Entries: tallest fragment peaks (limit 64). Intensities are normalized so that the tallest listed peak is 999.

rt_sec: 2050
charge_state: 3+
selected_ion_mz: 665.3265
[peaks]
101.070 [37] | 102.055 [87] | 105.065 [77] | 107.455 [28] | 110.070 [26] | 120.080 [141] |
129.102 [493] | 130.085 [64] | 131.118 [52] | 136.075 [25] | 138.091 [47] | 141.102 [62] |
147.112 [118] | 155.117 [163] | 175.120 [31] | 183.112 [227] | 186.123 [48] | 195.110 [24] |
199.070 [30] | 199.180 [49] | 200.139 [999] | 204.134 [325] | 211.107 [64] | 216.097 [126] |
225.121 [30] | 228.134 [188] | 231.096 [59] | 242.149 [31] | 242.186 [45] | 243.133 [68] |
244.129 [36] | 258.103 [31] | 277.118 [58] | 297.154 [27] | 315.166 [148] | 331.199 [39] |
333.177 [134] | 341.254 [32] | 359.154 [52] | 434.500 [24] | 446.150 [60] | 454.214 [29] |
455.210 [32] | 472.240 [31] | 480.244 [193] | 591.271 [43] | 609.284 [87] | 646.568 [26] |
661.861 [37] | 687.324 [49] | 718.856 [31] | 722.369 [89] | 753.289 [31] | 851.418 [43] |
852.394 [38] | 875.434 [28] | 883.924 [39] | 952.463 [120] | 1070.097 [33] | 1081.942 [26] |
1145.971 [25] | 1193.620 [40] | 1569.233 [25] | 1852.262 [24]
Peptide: NLSQDDKLQTELEFEGK (0.99)
Modifications: none
Chemical formula: C85H136N22O33
Bond coverage: 10 of 16
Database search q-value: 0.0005
Residues the ladder does not order: N1-L2, Q4-Q9
Annotation:
a2 200.139
y1-H2O 129.102
y2 204.134
y4 480.244
b2 228.134
b3 315.166
imm. F 120.080
y3 333.177
int. SQ 216.097
y8 952.463
y1 147.112
y6 722.369
y5 609.284
imm. E 102.055
int. EL 243.133
b2-NH3 211.107
y1-NH3 130.085
int. SQDD 446.150
int. TE 231.096
int. EF 277.118
int. DDK 359.154
y2-H2O 186.123
int. KL 242.186
y5-H2O 591.271
y7 851.418
y15^2+ 883.924
imm. Q 101.070
int. DK 244.129
int. LQ 242.149
int. DDKL 472.240
int. EL-H2O 225.121
b3-H2O 297.154

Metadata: Proteins were subjected to digestion with trypsin. The mass spectrometer used was LTQ Orbitrap Velos, with HCD as the fragmentation method.